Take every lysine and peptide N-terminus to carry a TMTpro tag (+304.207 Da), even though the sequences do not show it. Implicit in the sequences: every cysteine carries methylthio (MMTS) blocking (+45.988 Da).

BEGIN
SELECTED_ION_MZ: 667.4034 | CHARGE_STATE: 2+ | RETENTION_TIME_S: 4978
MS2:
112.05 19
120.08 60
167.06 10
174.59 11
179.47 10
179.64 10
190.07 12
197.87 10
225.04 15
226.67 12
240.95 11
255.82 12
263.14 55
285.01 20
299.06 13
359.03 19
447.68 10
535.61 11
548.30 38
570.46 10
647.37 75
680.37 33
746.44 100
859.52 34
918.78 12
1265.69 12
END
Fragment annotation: 263.14 (y2 +PF), 548.30 (b3 +AGD), 647.37 (b4 +V), 746.44 (b5 +V), 859.52 (b6 +L), 120.08 (imm F)
Proposed peptide: AGDVVLVIPF, probability 99%
Modifications: only the fixed ones
Chemical formula: C58[13C]7H105N11[15N]2O16
Precursor mass error: -4.1 ppm
Cleavages seen: 5 of 9
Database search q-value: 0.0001
Source protein: Myc box-dependent-interacting protein 1 (BIN1, O00499)
Location: 543-552
Specificity: one end was not made by the enzyme

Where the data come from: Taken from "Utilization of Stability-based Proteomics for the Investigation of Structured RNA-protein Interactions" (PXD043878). Origin (species): Homo sapiens. Sample conditions: strain: LNCaP; material: nuclear lysate. Proteins were cut into peptides with trypsin. Instrument: Orbitrap Exploris 480; fragmentation: HCD.